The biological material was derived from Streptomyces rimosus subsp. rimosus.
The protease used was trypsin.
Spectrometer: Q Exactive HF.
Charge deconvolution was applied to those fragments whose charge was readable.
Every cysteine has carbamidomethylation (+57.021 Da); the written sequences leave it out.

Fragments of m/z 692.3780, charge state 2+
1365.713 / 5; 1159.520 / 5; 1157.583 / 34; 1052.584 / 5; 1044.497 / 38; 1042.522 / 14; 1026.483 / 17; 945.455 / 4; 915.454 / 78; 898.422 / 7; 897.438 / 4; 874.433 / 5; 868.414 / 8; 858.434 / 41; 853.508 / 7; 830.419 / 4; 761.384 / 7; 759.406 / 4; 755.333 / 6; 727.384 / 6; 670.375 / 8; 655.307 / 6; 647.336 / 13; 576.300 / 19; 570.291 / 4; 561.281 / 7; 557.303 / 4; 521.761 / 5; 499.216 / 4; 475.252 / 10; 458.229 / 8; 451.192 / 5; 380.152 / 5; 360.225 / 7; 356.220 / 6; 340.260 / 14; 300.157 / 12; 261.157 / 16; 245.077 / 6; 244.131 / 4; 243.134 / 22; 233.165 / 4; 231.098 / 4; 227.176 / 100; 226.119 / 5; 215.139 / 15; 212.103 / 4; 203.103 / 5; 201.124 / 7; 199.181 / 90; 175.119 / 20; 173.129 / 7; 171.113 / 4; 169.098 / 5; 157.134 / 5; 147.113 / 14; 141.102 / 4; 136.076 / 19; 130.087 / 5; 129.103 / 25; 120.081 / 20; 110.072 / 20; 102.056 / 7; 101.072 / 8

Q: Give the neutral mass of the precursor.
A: It is 1382.741 Da, since (m/z − 1.00728) × 2 gives that value.

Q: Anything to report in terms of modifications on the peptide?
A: No modifications to list.

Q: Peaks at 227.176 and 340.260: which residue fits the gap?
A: Observed difference: 113.084. Matching residue: leucine or isoleucine (L/I). Residue mass: 113.084.

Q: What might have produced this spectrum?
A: LLLEGPNATDVNK - very strong, 99%

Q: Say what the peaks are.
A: imm(E) 102.056, y(1)-H2O 129.103, y(1)-NH3 130.087, y(1) 147.113, a(2) 199.181, int. PN 212.103, int. LE-CO 215.139, b(2) 227.176, int. LE 243.134, y(2)-NH3 244.131, y(2) 261.157, int. LEG 300.157, b(3) 340.260, int. LLE 356.220, y(3) 360.225, y(9)^2+ 458.229, y(4) 475.252, int. PNATD 499.216, y(11)-H2O^2+ 570.291, y(5) 576.300, y(6) 647.336, y(7) 761.384, y(8) 858.434, y(9)-H2O 897.438, y(9)-NH3 898.422, y(9) 915.454, y(10)-H2O 1026.483, y(10) 1044.497, y(11) 1157.583

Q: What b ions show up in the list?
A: b2 and b3.

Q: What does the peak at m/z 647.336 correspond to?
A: It is y(6) at m/z 647.336: the last 6 residues (ATDVNK), charge 1+.

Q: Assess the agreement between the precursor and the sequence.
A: m/z (calc) = 692.3775; error = +0.7 ppm.